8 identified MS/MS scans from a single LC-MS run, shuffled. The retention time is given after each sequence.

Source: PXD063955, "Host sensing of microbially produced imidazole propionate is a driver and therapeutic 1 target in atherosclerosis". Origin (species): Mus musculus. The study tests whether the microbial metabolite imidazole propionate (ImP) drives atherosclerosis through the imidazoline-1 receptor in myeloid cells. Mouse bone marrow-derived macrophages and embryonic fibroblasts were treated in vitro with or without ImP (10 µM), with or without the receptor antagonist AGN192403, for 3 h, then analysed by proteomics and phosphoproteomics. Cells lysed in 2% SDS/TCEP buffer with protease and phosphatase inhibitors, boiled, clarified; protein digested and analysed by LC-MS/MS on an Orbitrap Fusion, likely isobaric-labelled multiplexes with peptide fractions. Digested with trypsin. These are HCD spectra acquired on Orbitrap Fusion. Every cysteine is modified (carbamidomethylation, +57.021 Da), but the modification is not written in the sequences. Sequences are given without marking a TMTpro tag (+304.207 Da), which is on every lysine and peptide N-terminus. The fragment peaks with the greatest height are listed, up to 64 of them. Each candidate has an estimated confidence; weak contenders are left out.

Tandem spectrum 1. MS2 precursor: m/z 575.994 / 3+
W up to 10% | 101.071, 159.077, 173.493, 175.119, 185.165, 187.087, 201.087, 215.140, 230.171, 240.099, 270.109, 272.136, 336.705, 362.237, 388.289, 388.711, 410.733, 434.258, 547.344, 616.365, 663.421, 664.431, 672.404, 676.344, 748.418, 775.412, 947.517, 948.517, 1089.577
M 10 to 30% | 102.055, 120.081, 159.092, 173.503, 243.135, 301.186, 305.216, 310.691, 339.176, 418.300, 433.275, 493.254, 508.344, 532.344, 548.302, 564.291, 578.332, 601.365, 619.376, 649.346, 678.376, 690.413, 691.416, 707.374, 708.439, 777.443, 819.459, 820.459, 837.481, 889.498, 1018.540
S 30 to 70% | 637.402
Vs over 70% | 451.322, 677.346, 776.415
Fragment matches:
| m/z | ion |
|---|---|
| 102.055 | immonium E |
| 159.092 | immonium W |
| 201.087 | internal EA |
| 215.140 | internal LE-28 |
| 243.135 | internal LE |
| 305.216 | intact tag |
| 310.691 | y2-17(2+) |
| 410.733 | y4-17(2+) |
| 434.258 | b1 |
| 451.322 | y1 |
| 548.302 | b2 |
| 637.402 | y2 |
| 649.346 | a3 |
| 677.346 | b3 |
| 691.416 | y3-17 |
| 708.439 | y3 |
| 748.418 | a4 |
| 776.415 | b4 |
| 820.459 | y4-17 |
| 837.481 | y4 |
| 889.498 | b5 |
| 1018.540 | b6 |
| 1089.577 | b7 |
What it could be:
1) ENEVLEAWK, very high, 99%
Likely also present: GAVSAEQVIAGFNR, charge 3, m/z 574.99; its peaks: y1 175.119, b2 433.275, y4 493.254, b3 532.344, y5 564.291, b4 619.376, b5 690.413, b6 819.459, b7 947.517
Eluted at 160.0 min

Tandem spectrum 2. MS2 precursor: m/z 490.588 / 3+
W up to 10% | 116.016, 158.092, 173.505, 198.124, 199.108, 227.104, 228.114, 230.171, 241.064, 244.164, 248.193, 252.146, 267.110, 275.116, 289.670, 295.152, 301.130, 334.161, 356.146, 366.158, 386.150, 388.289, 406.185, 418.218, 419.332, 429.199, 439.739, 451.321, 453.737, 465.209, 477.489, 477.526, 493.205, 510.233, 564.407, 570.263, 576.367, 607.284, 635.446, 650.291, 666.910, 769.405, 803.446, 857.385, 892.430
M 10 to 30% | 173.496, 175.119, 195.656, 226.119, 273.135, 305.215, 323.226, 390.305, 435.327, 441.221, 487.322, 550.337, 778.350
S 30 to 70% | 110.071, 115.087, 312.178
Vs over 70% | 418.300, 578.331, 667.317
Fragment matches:
| m/z | ion |
|---|---|
| 110.071 | immonium H |
| 158.092 | y1-17 |
| 175.119 | y1 |
| 198.124 | internal PQ-28 |
| 199.108 | internal PE-28 |
| 226.119 | internal PQ |
| 227.104 | internal PE |
| 267.110 | internal EH |
| 295.152 | y2-17 |
| 305.215 | intact tag |
| 312.178 | y2 |
| 334.161 | y5(2+) |
| 356.146 | internal PEE |
| 386.150 | internal CPQ |
| 390.305 | a1 |
| 418.300 | b1 |
| 441.221 | y3 |
| 493.205 | internal PEEH |
| 550.337 | a2 |
| 570.263 | y4 |
| 578.331 | b2 |
| 650.291 | y5-17 |
| 667.317 | y5 |
| 778.350 | y6-17 |
| 803.446 | b4 |
| 892.430 | y7 |
What it could be:
1) ICPQPEEHR, very high, 99%
Eluted at 20.3 min

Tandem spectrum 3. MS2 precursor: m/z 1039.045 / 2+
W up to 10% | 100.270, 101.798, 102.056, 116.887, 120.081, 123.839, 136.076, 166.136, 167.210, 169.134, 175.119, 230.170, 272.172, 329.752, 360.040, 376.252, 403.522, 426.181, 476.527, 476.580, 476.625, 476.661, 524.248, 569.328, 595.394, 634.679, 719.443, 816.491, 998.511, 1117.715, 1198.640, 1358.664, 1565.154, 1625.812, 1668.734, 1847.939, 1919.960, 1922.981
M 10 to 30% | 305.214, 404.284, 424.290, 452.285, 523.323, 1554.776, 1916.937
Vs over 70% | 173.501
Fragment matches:
| m/z | ion |
|---|---|
| 102.056 | immonium E |
| 120.081 | immonium F |
| 175.119 | y1 |
| 272.172 | y2 |
| 305.214 | intact tag |
| 424.290 | a1 |
| 452.285 | b1 |
| 523.323 | b2 |
| 595.394 | y5 |
| 719.443 | b4 |
| 998.511 | y8 |
| 1198.640 | y10 |
| 1358.664 | y11 |
| 1554.776 | y13 |
| 1625.812 | y14 |
What it could be:
1) FAPVCSICENPIIPR, very high, 99%
Eluted at 220.1 min

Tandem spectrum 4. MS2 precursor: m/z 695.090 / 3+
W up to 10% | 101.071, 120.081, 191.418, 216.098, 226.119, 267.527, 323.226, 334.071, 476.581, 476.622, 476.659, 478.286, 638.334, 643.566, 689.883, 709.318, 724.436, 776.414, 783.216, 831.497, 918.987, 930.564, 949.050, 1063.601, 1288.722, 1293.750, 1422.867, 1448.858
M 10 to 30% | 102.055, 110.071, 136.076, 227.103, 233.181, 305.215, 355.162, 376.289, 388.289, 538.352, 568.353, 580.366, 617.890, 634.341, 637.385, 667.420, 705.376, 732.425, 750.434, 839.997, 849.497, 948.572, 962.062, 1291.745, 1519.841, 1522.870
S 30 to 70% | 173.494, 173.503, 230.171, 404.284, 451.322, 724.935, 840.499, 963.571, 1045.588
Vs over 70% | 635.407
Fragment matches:
| m/z | ion |
|---|---|
| 305.215 | intact tag |
| 376.289 | a1 |
| 404.284 | b1 |
| 451.322 | y1 |
| 538.352 | y2 |
| 568.353 | b5(2+) |
| 617.890 | b6(2+) |
| 635.407 | y3 |
| 667.420 | b7(2+) |
| 724.935 | b8(2+) |
| 732.425 | y4-18 |
| 750.434 | y4 |
| 831.497 | y5-18 |
| 840.499 | y10(2+) |
| 849.497 | y5 |
| 930.564 | y6-18 |
| 948.572 | y6 |
| 1045.588 | y7-18 |
| 1063.601 | y7 |
| 1448.858 | b8 |
What it could be:
1) VPSKDVVDPSK, very high, 99%
Eluted at 94.0 min

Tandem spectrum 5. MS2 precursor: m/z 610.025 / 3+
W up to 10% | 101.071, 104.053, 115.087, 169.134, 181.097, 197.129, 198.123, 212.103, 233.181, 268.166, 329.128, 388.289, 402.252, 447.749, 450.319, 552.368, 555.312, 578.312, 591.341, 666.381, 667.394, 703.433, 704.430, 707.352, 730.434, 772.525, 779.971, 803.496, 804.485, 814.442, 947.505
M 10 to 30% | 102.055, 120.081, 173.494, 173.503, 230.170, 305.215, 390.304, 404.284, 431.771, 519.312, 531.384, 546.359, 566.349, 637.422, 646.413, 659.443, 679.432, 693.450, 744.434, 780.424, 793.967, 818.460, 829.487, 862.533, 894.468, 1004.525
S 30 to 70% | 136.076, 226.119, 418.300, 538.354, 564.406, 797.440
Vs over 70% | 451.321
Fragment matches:
| m/z | ion |
|---|---|
| 101.071 | immonium Q |
| 102.055 | immonium E |
| 120.081 | immonium F |
| 305.215 | intact tag |
| 402.252 | y4-18(2+) |
| 404.284 | b1 |
| 451.321 | y1 |
| 519.312 | b2 |
| 564.406 | y2 |
| 666.381 | b3 |
| 693.450 | y3 |
| 780.424 | b4 |
| 803.496 | y4-18 |
| 804.485 | y4-17 |
| 894.468 | b5 |
What it could be:
1) VDFNNLQELK, high, 90%
Eluted at 196.3 min

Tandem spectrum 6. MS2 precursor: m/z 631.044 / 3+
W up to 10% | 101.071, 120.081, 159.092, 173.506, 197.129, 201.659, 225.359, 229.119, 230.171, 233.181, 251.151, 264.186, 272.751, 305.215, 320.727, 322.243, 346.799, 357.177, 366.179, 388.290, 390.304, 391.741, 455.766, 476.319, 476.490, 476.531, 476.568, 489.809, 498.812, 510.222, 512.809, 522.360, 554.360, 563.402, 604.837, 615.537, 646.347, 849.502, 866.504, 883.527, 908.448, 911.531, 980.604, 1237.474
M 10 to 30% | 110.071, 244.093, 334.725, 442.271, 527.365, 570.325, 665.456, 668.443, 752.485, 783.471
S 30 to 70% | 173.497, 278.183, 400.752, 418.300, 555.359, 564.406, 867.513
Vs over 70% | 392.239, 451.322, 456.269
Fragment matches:
| m/z | ion |
|---|---|
| 101.071 | immonium Q |
| 110.071 | immonium H |
| 229.119 | internal ID |
| 244.093 | internal DQ |
| 251.151 | internal HI |
| 278.183 | b2(2+) |
| 305.215 | intact tag |
| 334.725 | b3(2+) |
| 357.177 | internal IDQ |
| 366.179 | internal HID |
| 390.304 | a1 |
| 392.239 | b4(2+) |
| 418.300 | b1 |
| 451.322 | y1 |
| 456.269 | b5(2+) |
| 512.809 | b6(2+) |
| 527.365 | a2 |
| 555.359 | b2 |
| 564.406 | y2 |
| 570.325 | b7(2+) |
| 604.837 | b8-18(2+) |
| 665.456 | y3 |
| 668.443 | b3 |
| 752.485 | y4 |
| 783.471 | b4 |
| 849.502 | y5-18 |
| 867.513 | y5 |
| 911.531 | b5 |
| 980.604 | y6 |
What it could be:
1) LHIDQIDSTLK, very high, 99%
Eluted at 139.7 min

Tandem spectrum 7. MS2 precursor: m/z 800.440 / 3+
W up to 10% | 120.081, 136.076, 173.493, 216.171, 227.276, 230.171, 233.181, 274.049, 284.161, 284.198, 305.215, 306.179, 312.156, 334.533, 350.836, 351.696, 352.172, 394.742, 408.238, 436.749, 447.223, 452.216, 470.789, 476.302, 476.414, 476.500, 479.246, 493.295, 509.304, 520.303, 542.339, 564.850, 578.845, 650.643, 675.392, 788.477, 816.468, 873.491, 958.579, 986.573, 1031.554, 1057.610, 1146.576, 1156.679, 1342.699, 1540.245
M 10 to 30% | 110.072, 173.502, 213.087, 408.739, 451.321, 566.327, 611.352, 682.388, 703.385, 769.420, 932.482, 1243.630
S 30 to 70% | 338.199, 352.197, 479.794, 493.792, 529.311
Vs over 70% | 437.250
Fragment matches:
| m/z | ion |
|---|---|
| 110.072 | immonium H |
| 120.081 | immonium F |
| 136.076 | immonium Y |
| 213.087 | internal PD |
| 284.198 | internal IGI |
| 305.215 | intact tag |
| 306.179 | y2(2+) |
| 312.156 | internal VPD |
| 352.197 | b4(2+) |
| 408.739 | b5(2+) |
| 437.250 | b6(2+) |
| 451.321 | y1 |
| 493.792 | b7(2+) |
| 509.304 | b2 |
| 520.303 | b8-18(2+) |
| 529.311 | b8(2+) |
| 566.327 | b3 |
| 578.845 | b9(2+) |
| 611.352 | y2 |
| 675.392 | a4 |
| 682.388 | y3 |
| 703.385 | b4 |
| 769.420 | y4 |
| 788.477 | a5 |
| 816.468 | b5 |
| 873.491 | b6 |
| 932.482 | y5 |
| 958.579 | a7 |
| 986.573 | b7 |
| 1031.554 | y6 |
| 1057.610 | b8 |
| 1146.576 | y7 |
| 1156.679 | b9 |
| 1243.630 | y8 |
| 1342.699 | y9 |
What it could be:
1) GFGHIGIAVPDVYSACK, very high, 99%
Eluted at 190.2 min

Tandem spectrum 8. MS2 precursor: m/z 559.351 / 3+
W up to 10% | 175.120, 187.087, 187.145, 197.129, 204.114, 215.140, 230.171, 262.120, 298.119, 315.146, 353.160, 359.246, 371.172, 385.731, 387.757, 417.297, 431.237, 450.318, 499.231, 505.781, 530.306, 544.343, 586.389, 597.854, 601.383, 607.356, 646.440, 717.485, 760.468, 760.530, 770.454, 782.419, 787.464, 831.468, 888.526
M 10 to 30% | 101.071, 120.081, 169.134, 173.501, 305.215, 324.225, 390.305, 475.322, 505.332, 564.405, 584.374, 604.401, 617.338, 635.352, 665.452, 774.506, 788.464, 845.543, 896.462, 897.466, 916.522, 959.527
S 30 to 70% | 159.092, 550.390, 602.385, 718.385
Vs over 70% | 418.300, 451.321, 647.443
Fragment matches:
| m/z | ion |
|---|---|
| 101.071 | immonium Q |
| 159.092 | immonium W |
| 169.134 | internal PV-28 |
| 197.129 | internal PV |
| 305.215 | intact tag |
| 315.146 | internal WQ |
| 324.225 | y3(2+) |
| 353.160 | internal PSW-18 |
| 371.172 | internal PSW |
| 390.305 | a1 |
| 418.300 | b1 |
| 451.321 | y1 |
| 499.231 | internal PSWQ |
| 550.390 | y2 |
| 584.374 | b3-18 |
| 602.385 | b3 |
| 647.443 | y3 |
| 760.468 | a4 |
| 760.530 | y4 |
| 770.454 | b4-18 |
| 788.464 | b4 |
| 888.526 | a5 |
| 916.522 | b5 |
What it could be:
1) IPSWQIPVK, very high, 99%
Likely also present: LSVLGAITSVQQR, charge 3, m/z 559.34; its peaks: y1 175.120, y3 431.237, b2 505.332, y4 530.306, b3 604.401, y5 617.338, b4 717.485, y6 718.385, b5 774.506, y7 831.468, b6 845.543, y9 959.527
Eluted at 217.3 min